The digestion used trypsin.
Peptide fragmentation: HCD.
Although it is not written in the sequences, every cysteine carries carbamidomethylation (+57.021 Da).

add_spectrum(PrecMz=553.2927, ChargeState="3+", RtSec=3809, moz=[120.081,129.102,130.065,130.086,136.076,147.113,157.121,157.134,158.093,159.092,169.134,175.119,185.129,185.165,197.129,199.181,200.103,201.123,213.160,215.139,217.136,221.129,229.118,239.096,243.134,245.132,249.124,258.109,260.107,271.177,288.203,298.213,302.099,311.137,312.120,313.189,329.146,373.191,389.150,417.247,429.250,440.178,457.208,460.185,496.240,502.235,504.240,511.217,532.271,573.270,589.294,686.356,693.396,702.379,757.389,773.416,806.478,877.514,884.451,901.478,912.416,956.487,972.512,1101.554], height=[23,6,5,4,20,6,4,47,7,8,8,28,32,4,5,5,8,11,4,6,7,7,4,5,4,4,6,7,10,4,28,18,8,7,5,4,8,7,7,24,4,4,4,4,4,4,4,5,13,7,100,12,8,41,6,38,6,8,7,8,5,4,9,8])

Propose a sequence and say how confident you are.
- AILMQEAQALGDEIR - high

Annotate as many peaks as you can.
589.294 [y5] | 157.134 [a2] | 702.379 [y6] | 773.416 [y7] | 185.129 [b2] | 175.119 [y1] | 288.203 [y2] | 417.247 [y3] | 298.213 [b3] | 532.271 [y4] | 686.356 [b6] | 260.107 [int. MQ] | 972.512 [y9] | 200.103 [int. AQ] | 1101.554 [y10] | 901.478 [y8] | 302.099 [int. GDE] | 329.146 [int. QEA] | 373.191 [int. LMQ] | 884.451 [y8-NH3] | 258.109 [int. QE] | 389.150 [int. MQE] | 158.093 [y1-NH3] | 217.136 [int. LM-CO] | 311.137 [int. QEA-H2O] | 757.389 [b7] | 215.139 [int. EI-CO] | 243.134 [int. EI] | 271.177 [y2-NH3] | 460.185 [int. MQEA] | 313.189 [int. QAL] | 502.235 [int. LMQE] | 956.487 [b9] | 245.132 [int. LM] | 429.250 [b4] | 457.208 [int. QEAQ]

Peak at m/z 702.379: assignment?
The peak at m/z 702.379 is assigned to y6, which represents the last 6 residues (LGDEIR), charge 1+.

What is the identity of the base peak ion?
The identity of the m/z 589.294 peak is y5: the last 5 residues (GDEIR), charge 1+.

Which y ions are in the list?
y1, y2, y3, y4, y5, y6, y7, y8, y9 and y10.

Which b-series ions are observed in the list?
b2, b3, b4, b6, b7 and b9.